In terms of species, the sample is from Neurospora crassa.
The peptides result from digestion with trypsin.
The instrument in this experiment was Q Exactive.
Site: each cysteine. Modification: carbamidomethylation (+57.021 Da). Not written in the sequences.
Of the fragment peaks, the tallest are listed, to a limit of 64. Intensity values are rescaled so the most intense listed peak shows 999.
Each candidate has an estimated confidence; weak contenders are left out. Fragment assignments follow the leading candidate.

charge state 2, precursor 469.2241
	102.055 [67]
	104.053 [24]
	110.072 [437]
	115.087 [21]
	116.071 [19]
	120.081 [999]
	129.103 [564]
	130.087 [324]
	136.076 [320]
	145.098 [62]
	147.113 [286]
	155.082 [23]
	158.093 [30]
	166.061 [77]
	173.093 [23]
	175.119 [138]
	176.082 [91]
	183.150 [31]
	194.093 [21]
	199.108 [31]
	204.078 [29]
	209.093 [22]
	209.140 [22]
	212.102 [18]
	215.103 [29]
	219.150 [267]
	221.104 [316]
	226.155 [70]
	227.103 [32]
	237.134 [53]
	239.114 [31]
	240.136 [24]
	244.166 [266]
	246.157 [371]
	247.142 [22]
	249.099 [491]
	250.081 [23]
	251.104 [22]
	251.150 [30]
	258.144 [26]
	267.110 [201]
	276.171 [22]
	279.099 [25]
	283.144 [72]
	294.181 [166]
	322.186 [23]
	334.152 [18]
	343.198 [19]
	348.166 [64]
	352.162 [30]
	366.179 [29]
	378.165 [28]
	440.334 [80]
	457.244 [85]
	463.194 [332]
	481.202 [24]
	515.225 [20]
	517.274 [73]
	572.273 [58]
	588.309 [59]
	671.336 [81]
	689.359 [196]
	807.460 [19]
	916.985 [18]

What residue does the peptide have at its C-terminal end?
Residue: lysine (K).

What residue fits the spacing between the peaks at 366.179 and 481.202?
That is a gap of 115.023, so it matches aspartate (D) (residue mass 115.027).

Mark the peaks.
120.081 imm F, 129.103 y(1)-H2O+, 249.099 b(2)-H2O+, 110.072 imm H, 463.194 b(4)-H2O+, 130.087 y(1)-NH3+, 136.076 imm Y, 147.113 y(1)+, 267.110 b(2)+, 294.181 y(2)+, 457.244 y(3)+, 671.336 y(5)+, 102.055 a(1)+, 348.166 b(3)-H2O+, 572.273 y(4)+, 237.134 int(HV), 239.114 a(2)+, 352.162 int(HVD), 215.103 int(VD), 366.179 b(3)+, 378.165 int(VDY), 279.099 int(DY), 481.202 b(4)+, 276.171 y(2)-H2O+, 209.140 int(HV-CO), 251.104 int(DY-CO), 515.225 int(HVDY)

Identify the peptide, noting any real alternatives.
EHVDYFK - 0.99

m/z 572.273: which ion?
m/z 572.273: y(4)+, the last 4 residues (DYFK), charge 1+.

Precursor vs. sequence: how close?
-0.5 ppm, based on a calculated m/z of 469.2243.

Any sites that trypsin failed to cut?
No.

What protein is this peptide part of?
D-lactate dehydrogenase (cytochrome) (NCU06441, Q7RYX6), residues 80 to 86.